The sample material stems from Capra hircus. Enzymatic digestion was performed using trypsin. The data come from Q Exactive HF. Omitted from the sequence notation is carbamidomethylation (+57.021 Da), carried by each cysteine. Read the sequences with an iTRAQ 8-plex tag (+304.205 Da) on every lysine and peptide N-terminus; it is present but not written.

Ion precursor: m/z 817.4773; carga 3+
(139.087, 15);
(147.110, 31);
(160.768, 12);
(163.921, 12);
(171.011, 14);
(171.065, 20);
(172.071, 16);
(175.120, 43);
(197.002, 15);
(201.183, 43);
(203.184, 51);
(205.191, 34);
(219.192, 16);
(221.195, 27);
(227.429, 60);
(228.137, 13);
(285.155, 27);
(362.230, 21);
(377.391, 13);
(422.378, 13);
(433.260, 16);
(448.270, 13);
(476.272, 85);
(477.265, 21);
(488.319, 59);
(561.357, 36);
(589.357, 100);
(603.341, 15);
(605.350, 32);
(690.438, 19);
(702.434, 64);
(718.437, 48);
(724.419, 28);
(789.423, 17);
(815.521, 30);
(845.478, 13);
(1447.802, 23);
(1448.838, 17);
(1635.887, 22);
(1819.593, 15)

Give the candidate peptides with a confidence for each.
GNIIISTPEKWDILSR - 0.99

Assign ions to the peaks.
- 175.120: y1
- 362.230: b1
- 476.272: b2
- 488.319: y4
- 561.357: a3
- 589.357: b3
- 603.341: y5
- 702.434: b4
- 724.419: y9(2+)
- 789.423: y6
- 815.521: b5
- 845.478: internal-PEKW
- 1447.802: y9
- 1635.887: y11

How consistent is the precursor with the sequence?
With a calculated m/z of 817.4791, the error comes to -2.2 ppm.

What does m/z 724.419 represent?
The peak at m/z 724.419 is assigned to y9(2+), which represents the last 9 residues (PEKWDILSR), charge 2+.

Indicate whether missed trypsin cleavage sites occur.
The enzyme failed to cut after K10, giving a count of 1.

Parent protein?
U5 small nuclear ribonucleoprotein 200 kDa helicase (SNRNP200, A0A452FFG2), residues 1432 to 1447.